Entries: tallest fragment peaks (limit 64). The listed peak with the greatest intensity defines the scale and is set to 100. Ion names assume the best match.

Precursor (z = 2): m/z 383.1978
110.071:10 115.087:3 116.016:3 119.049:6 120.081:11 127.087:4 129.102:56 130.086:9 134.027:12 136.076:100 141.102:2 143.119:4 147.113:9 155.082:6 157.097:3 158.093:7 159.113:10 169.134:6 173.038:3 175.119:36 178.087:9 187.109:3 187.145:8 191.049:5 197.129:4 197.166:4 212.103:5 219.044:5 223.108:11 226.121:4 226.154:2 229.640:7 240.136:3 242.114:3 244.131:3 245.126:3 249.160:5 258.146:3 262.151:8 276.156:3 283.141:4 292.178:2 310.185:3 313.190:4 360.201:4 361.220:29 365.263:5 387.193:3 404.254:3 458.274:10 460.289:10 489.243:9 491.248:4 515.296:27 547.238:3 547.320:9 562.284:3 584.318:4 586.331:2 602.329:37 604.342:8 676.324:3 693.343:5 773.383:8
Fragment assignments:
- imm. Y, 136.076
- y6, 602.329
- y1, 175.119
- y3, 361.220
- y5, 515.296
- a2, 223.108
- y4, 458.274
- VS-28 internal, 159.113
- y2, 262.151
- y1-17, 158.093
- y4^2, 229.640
- PV-28 internal, 169.134
- GP internal, 155.082
- PV internal, 197.129
- GP-28 internal, 127.087
- y6-18, 584.318
- y2-17, 245.126
- VS internal, 187.109
- SGP internal, 242.114
Proposed sequence: YSGPVSR (almost certain, 99%)
Elemental formula: C33H52N10O11 | Mass error: -0.9 ppm | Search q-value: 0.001 | Source protein: RE24907p (Saf-B, Q8IGV1) | Protein positions: 970-976 | Organism: Drosophila melanogaster | Observed mass: 764.381 Da | Order taken from the database: none

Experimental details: The sample was obtained from Drosophila melanogaster. Proteolysis: trypsin.